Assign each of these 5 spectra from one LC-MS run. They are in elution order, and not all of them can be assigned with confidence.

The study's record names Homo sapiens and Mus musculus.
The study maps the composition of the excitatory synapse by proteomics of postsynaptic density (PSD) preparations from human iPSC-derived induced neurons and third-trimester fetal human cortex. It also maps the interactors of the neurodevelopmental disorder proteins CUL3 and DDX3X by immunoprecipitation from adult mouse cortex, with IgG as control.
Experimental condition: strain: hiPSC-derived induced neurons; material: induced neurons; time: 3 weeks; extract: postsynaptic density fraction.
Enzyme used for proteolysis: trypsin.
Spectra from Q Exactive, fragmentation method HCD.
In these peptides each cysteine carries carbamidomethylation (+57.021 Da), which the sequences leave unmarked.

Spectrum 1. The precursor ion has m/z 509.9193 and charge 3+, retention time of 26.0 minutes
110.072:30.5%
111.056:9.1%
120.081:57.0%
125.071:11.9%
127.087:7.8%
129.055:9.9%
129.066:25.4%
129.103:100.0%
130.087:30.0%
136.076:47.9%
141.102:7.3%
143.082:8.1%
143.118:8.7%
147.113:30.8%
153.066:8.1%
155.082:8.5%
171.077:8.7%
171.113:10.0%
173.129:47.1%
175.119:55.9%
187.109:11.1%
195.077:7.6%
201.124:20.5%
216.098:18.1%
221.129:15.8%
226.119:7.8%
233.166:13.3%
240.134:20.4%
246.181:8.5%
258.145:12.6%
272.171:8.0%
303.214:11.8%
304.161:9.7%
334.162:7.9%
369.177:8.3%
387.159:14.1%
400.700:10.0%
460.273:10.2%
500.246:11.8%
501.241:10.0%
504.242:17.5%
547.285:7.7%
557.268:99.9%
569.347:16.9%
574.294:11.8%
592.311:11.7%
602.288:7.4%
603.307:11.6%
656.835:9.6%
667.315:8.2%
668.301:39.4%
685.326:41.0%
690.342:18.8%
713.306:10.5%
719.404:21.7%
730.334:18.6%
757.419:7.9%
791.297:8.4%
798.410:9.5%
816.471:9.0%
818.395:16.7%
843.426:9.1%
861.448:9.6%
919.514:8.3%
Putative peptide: TNEKEQLQGLN(-nh3)DR, likely, 70%
Explained peaks:
110.072:30.5% (?)
111.056:9.1% (?)
120.081:57.0% (?)
125.071:11.9% (?)
127.087:7.8% (?)
129.055:9.9% (?)
129.066:25.4% (?)
129.103:100.0% (?)
130.087:30.0% (?)
136.076:47.9% (?)
141.102:7.3% (?)
143.082:8.1% (?)
143.118:8.7% (?)
147.113:30.8% (?)
153.066:8.1% (?)
155.082:8.5% (?)
171.077:8.7% (?)
171.113:10.0% (?)
173.129:47.1% (?)
175.119:55.9% (y1)
187.109:11.1% (?)
195.077:7.6% (?)
201.124:20.5% (?)
216.098:18.1% (b2)
221.129:15.8% (?)
226.119:7.8% (?)
233.166:13.3% (?)
240.134:20.4% (?)
246.181:8.5% (?)
258.145:12.6% (?)
272.171:8.0% (?)
303.214:11.8% (?)
304.161:9.7% (?)
334.162:7.9% (y6-H2O²⁺)
369.177:8.3% (?)
387.159:14.1% (y3)
400.700:10.0% (?)
460.273:10.2% (?)
500.246:11.8% (y4)
501.241:10.0% (?)
504.242:17.5% (prec-NH3³⁺)
547.285:7.7% (?)
557.268:99.9% (y5)
569.347:16.9% (?)
574.294:11.8% (?)
592.311:11.7% (y10²⁺)
602.288:7.4% (b5)
603.307:11.6% (?)
656.835:9.6% (y11²⁺)
667.315:8.2% (y6-H2O)
668.301:39.4% (y6-NH3)
685.326:41.0% (y6)
690.342:18.8% (?)
713.306:10.5% (b6-NH3)
719.404:21.7% (?)
730.334:18.6% (b6)
757.419:7.9% (?)
791.297:8.4% (?)
798.410:9.5% (y7)
816.471:9.0% (?)
818.395:16.7% (?)
843.426:9.1% (b7)
861.448:9.6% (?)
919.514:8.3% (?)

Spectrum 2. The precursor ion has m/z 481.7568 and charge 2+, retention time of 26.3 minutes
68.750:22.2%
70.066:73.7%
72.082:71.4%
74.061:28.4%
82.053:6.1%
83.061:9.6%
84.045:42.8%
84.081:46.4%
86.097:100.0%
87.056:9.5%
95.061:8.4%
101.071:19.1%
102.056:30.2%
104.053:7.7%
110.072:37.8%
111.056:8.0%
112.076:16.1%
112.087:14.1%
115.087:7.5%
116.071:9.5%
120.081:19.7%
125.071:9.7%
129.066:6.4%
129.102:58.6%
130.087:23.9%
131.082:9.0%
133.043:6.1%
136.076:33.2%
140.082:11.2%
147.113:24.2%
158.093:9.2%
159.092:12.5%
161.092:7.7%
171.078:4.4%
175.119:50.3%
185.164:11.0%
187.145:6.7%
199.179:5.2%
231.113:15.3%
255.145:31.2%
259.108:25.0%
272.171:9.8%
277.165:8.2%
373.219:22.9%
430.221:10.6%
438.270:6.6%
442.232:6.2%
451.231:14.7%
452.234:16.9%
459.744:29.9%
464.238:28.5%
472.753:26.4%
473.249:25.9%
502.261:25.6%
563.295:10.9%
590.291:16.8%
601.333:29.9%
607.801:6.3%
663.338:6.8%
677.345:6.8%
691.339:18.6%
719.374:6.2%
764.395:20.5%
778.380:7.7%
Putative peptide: (ac)-RYVETPR, very likely, 85%
Molecular formula: C42H67N13O13 | Intensity explained: 44% | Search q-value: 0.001
Explained peaks:
68.750:22.2% (?)
70.066:73.7% (P immonium)
72.082:71.4% (V immonium)
74.061:28.4% (T immonium)
82.053:6.1% (?)
83.061:9.6% (?)
84.045:42.8% (E-H2O immonium)
84.081:46.4% (?)
86.097:100.0% (?)
87.056:9.5% (?)
95.061:8.4% (?)
101.071:19.1% (?)
102.056:30.2% (E immonium)
104.053:7.7% (?)
110.072:37.8% (?)
111.056:8.0% (?)
112.076:16.1% (?)
112.087:14.1% (R-NH3 immonium)
115.087:7.5% (?)
116.071:9.5% (?)
120.081:19.7% (?)
125.071:9.7% (?)
129.066:6.4% (?)
129.102:58.6% (?)
130.087:23.9% (?)
131.082:9.0% (?)
133.043:6.1% (?)
136.076:33.2% (Y immonium)
140.082:11.2% (?)
147.113:24.2% (?)
158.093:9.2% (y1-NH3)
159.092:12.5% (?)
161.092:7.7% (?)
171.078:4.4% (?)
175.119:50.3% (y1)
185.164:11.0% (?)
187.145:6.7% (?)
199.179:5.2% (?)
231.113:15.3% (?)
255.145:31.2% (y2-NH3)
259.108:25.0% (?)
272.171:9.8% (y2)
277.165:8.2% (?)
373.219:22.9% (y3)
430.221:10.6% (?)
438.270:6.6% (?)
442.232:6.2% (?)
451.231:14.7% (?)
452.234:16.9% (?)
459.744:29.9% (?)
464.238:28.5% (?)
472.753:26.4% (prec-H2O²⁺)
473.249:25.9% (prec-NH3²⁺)
502.261:25.6% (y4)
563.295:10.9% (?)
590.291:16.8% (b4)
601.333:29.9% (y5)
607.801:6.3% (?)
663.338:6.8% (?)
677.345:6.8% (?)
691.339:18.6% (b5)
719.374:6.2% (?)
764.395:20.5% (y6)
778.380:7.7% (?)

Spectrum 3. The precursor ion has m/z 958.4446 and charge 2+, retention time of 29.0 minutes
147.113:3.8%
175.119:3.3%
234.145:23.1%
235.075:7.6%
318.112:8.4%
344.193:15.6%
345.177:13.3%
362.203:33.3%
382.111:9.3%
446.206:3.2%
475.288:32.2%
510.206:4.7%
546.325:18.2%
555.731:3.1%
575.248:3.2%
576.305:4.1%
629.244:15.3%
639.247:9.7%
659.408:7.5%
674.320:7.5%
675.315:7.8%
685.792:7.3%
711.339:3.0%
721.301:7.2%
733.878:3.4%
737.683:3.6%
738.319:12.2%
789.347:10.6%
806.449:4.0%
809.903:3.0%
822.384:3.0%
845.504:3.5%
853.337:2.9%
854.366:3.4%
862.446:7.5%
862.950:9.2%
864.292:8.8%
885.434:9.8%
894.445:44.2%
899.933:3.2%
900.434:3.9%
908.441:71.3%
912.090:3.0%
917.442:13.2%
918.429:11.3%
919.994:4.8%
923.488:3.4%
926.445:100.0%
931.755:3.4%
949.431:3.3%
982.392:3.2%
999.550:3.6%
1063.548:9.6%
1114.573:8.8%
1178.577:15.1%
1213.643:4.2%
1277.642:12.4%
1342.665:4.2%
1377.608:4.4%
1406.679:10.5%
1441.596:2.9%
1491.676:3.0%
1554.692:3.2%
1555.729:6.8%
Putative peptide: MSM(diox)KEVDEQM(ox)LAIQSK, toss-up, 45% or M(diox)SMKEVDEQM(ox)LAIQSK, toss-up, 40%
Too few site-determining ions to place the modification firmly.
Explained peaks (best match):
147.113:3.8% (y1)
175.119:3.3% (?)
234.145:23.1% (y2)
235.075:7.6% (?)
318.112:8.4% (?)
344.193:15.6% (y3-H2O)
345.177:13.3% (y3-NH3)
362.203:33.3% (y3)
382.111:9.3% (b3)
446.206:3.2% (?)
475.288:32.2% (y4)
510.206:4.7% (b4)
546.325:18.2% (y5)
555.731:3.1% (b9²⁺)
575.248:3.2% (?)
576.305:4.1% (?)
629.244:15.3% (b10²⁺)
639.247:9.7% (b5)
659.408:7.5% (y6)
674.320:7.5% (?)
675.315:7.8% (?)
685.792:7.3% (b11²⁺)
711.339:3.0% (?)
721.301:7.2% (b12²⁺)
733.878:3.4% (?)
737.683:3.6% (?)
738.319:12.2% (b6)
789.347:10.6% (?)
806.449:4.0% (y7)
809.903:3.0% (?)
822.384:3.0% (?)
845.504:3.5% (?)
853.337:2.9% (b7)
854.366:3.4% (?)
862.446:7.5% (?)
862.950:9.2% (?)
864.292:8.8% (?)
885.434:9.8% (?)
894.445:44.2% (?)
899.933:3.2% (?)
900.434:3.9% (?)
908.441:71.3% (?)
912.090:3.0% (?)
917.442:13.2% (?)
918.429:11.3% (?)
919.994:4.8% (?)
923.488:3.4% (?)
926.445:100.0% (prec-CH4SO²⁺)
931.755:3.4% (?)
949.431:3.3% (prec-H2O²⁺)
982.392:3.2% (b8)
999.550:3.6% (y9-CH4SO)
1063.548:9.6% (y9)
1114.573:8.8% (y10-CH4SO)
1178.577:15.1% (y10)
1213.643:4.2% (y11-CH4SO)
1277.642:12.4% (y11)
1342.665:4.2% (?)
1377.608:4.4% (b12-CH4SO)
1406.679:10.5% (y12)
1441.596:2.9% (b12)
1491.676:3.0% (?)
1554.692:3.2% (b13)
1555.729:6.8% (?)

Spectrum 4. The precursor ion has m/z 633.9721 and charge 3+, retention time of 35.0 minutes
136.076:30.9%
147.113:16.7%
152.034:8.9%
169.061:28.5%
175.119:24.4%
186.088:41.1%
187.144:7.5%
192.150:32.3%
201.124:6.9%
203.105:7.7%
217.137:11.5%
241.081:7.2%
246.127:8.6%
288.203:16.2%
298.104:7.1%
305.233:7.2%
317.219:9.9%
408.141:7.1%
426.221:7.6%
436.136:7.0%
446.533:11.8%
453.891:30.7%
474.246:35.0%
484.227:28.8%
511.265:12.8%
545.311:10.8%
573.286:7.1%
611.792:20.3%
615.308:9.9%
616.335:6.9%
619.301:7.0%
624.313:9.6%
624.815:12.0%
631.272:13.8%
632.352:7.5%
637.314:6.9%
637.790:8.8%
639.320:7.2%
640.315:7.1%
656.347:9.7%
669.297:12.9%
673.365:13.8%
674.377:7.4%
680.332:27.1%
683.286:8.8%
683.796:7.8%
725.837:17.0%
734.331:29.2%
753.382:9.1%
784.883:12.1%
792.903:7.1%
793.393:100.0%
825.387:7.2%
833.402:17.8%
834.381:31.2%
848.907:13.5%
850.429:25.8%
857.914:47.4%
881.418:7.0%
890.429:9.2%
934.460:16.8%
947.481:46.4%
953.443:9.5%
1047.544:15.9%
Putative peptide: GQEPARADQ(deam)LCQQELR, toss-up, 40% or GQEPARADQLCQ(deam)QELR, toss-up, 40%
Too few site-determining ions to place the modification firmly.
Explained peaks (best match):
136.076:30.9% (?)
147.113:16.7% (?)
152.034:8.9% (?)
169.061:28.5% (b2-NH3)
175.119:24.4% (y1)
186.088:41.1% (b2)
187.144:7.5% (?)
192.150:32.3% (?)
201.124:6.9% (?)
203.105:7.7% (?)
217.137:11.5% (?)
241.081:7.2% (?)
246.127:8.6% (?)
288.203:16.2% (y2)
298.104:7.1% (b3-NH3)
305.233:7.2% (?)
317.219:9.9% (?)
408.141:7.1% (?)
426.221:7.6% (?)
436.136:7.0% (?)
446.533:11.8% (?)
453.891:30.7% (?)
474.246:35.0% (?)
484.227:28.8% (?)
511.265:12.8% (internal PARAD)
545.311:10.8% (y4)
573.286:7.1% (?)
611.792:20.3% (?)
615.308:9.9% (?)
616.335:6.9% (?)
619.301:7.0% (?)
624.313:9.6% (?)
624.815:12.0% (?)
631.272:13.8% (?)
632.352:7.5% (?)
637.314:6.9% (?)
637.790:8.8% (?)
639.320:7.2% (b6)
640.315:7.1% (?)
656.347:9.7% (?)
669.297:12.9% (b12-H2O²⁺)
673.365:13.8% (y5)
674.377:7.4% (?)
680.332:27.1% (?)
683.286:8.8% (?)
683.796:7.8% (?)
725.837:17.0% (?)
734.331:29.2% (?)
753.382:9.1% (?)
784.883:12.1% (y13-NH3²⁺)
792.903:7.1% (?)
793.393:100.0% (y13²⁺)
825.387:7.2% (b8)
833.402:17.8% (y6)
834.381:31.2% (?)
848.907:13.5% (y14-H2O²⁺)
850.429:25.8% (?)
857.914:47.4% (y14²⁺)
881.418:7.0% (?)
890.429:9.2% (?)
934.460:16.8% (?)
947.481:46.4% (?)
953.443:9.5% (?)
1047.544:15.9% (?)

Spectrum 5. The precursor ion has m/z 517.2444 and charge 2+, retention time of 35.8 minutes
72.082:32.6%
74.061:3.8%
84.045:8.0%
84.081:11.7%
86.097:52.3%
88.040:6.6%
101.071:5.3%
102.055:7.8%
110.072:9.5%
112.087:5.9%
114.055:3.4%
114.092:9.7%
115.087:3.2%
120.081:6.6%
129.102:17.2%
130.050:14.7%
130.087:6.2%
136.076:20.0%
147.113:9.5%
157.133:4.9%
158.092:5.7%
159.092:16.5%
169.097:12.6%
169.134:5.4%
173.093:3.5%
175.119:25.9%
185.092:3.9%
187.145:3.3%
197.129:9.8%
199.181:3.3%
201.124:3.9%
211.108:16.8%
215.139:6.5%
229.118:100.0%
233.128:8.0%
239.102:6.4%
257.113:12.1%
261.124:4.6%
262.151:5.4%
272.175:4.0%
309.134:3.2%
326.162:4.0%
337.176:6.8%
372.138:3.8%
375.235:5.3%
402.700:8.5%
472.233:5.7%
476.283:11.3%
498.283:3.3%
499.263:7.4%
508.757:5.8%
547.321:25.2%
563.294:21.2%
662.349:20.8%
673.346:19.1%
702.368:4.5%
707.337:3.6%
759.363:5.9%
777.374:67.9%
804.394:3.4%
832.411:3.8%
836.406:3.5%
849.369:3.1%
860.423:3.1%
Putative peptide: (ac)-DVDDATLSR, toss-up, 55%
Explained peaks:
72.082:32.6% (V immonium)
74.061:3.8% (T immonium)
84.045:8.0% (?)
84.081:11.7% (?)
86.097:52.3% (L/I immonium)
88.040:6.6% (D immonium)
101.071:5.3% (?)
102.055:7.8% (?)
110.072:9.5% (?)
112.087:5.9% (R-NH3 immonium)
114.055:3.4% (?)
114.092:9.7% (?)
115.087:3.2% (?)
120.081:6.6% (?)
129.102:17.2% (?)
130.050:14.7% (a1)
130.087:6.2% (?)
136.076:20.0% (?)
147.113:9.5% (?)
157.133:4.9% (?)
158.092:5.7% (y1-NH3)
159.092:16.5% (?)
169.097:12.6% (?)
169.134:5.4% (?)
173.093:3.5% (internal AT)
175.119:25.9% (y1)
185.092:3.9% (?)
187.145:3.3% (internal TL-CO)
197.129:9.8% (internal TL-H2O)
199.181:3.3% (?)
201.124:3.9% (internal LS)
211.108:16.8% (?)
215.139:6.5% (internal TL)
229.118:100.0% (a2)
233.128:8.0% (?)
239.102:6.4% (b2-H2O)
257.113:12.1% (b2)
261.124:4.6% (?)
262.151:5.4% (y2)
272.175:4.0% (?)
309.134:3.2% (?)
326.162:4.0% (?)
337.176:6.8% (?)
372.138:3.8% (b3)
375.235:5.3% (y3)
402.700:8.5% (?)
472.233:5.7% (?)
476.283:11.3% (y4)
498.283:3.3% (?)
499.263:7.4% (?)
508.757:5.8% (?)
547.321:25.2% (y5)
563.294:21.2% (?)
662.349:20.8% (y6)
673.346:19.1% (?)
702.368:4.5% (?)
707.337:3.6% (?)
759.363:5.9% (y7-H2O)
777.374:67.9% (y7)
804.394:3.4% (?)
832.411:3.8% (?)
836.406:3.5% (?)
849.369:3.1% (?)
860.423:3.1% (?)